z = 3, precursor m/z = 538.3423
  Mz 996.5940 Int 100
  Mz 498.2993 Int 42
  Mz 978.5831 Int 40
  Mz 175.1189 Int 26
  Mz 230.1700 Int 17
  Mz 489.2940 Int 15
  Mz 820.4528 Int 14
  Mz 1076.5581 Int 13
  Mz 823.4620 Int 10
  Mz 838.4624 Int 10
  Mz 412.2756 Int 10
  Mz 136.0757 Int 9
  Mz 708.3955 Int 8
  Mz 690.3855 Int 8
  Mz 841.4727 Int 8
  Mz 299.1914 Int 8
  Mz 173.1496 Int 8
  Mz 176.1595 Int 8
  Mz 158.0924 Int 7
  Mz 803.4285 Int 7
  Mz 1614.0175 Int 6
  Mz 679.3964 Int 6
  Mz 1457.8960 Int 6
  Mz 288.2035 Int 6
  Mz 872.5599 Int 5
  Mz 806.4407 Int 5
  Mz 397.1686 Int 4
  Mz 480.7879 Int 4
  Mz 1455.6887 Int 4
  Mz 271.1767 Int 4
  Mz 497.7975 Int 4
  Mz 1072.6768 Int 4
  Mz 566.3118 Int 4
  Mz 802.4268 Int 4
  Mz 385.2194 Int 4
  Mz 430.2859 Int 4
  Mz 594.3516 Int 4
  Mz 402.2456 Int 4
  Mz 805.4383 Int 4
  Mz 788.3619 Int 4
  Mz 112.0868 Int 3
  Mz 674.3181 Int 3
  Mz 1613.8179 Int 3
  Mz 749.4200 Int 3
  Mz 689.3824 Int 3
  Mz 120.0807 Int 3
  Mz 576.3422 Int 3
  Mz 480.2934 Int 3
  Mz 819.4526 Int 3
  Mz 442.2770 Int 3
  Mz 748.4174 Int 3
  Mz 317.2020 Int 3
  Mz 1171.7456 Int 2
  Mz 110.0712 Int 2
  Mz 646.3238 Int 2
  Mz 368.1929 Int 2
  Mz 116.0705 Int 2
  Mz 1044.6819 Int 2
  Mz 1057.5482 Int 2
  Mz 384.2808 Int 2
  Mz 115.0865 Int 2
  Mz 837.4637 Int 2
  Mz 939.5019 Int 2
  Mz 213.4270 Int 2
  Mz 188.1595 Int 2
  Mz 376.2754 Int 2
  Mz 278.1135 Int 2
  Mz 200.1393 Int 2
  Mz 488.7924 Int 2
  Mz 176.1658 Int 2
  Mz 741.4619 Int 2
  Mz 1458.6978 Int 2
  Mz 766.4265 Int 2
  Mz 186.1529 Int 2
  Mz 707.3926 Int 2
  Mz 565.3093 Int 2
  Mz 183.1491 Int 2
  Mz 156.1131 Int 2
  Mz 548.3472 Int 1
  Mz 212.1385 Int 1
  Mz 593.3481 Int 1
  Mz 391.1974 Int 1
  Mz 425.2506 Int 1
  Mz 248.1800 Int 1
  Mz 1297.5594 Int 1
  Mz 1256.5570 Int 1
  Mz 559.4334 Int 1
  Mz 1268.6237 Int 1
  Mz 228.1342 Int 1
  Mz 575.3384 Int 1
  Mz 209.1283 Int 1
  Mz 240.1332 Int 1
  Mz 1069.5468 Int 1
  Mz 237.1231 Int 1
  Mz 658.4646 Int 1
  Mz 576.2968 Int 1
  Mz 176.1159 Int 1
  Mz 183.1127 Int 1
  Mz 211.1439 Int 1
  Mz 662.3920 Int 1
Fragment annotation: 175.1189 is y1 +R, 442.2770 is y4 +PIG, 271.1767 is y5^2 +V, 741.4619 is y7 +SL, 658.4646 is b2 +(+229.16)-K(+229.16)A, 872.5599 is b4 +VD, 1072.6768 is b6 +SL, 1171.7456 is b7 +V, 158.0924 is y1-NH3, 425.2506 is y4-NH3, 559.4334 is a1, 1044.6819 is a6, 112.0868 is imm R-NH3, 230.1700 is intact tag
Putative IDs: {"(+229.16)-K(+229.16)AVDSLVPIGR": 0.65, "another sequence or form": 0.35}

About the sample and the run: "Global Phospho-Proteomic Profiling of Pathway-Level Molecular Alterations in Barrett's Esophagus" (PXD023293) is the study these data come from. Species sampled: Homo sapiens. Sample details: material: esophageal biopsy; multiplexed: Barrett's esophagus, paired adjacent normal and non-Barrett's control biopsies. The digestion used trypsin. Instrument for these spectra: Q Exactive HF-X. Note that fragments of known charge are reported as if singly charged.